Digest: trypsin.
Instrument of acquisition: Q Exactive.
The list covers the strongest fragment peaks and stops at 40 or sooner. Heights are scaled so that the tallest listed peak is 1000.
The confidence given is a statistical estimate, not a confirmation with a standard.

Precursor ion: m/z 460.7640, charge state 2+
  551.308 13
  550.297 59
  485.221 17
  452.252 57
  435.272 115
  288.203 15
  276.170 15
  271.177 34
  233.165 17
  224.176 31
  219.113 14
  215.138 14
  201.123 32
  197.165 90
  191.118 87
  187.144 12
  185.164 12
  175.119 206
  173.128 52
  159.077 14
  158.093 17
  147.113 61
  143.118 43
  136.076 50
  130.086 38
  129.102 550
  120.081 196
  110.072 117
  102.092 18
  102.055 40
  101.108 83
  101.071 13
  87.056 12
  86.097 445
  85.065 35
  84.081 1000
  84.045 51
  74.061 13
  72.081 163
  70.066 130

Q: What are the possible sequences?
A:
  KLEDFIR (strong)

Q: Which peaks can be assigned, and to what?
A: 84.08 immonium K-NH3 | 86.10 immonium L/I | 175.12 y1 | 120.08 immonium F | 435.27 y3 | 101.11 a1 | 550.30 y4 | 452.25 prec-NH3^2+ | 84.05 immonium E-H2O | 102.06 immonium E | 271.18 y2-NH3 | 224.18 b2-H2O | 158.09 y1-NH3 | 288.20 y2

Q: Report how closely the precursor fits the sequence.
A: With a calculated m/z of 460.7636, the error comes to +0.8 ppm.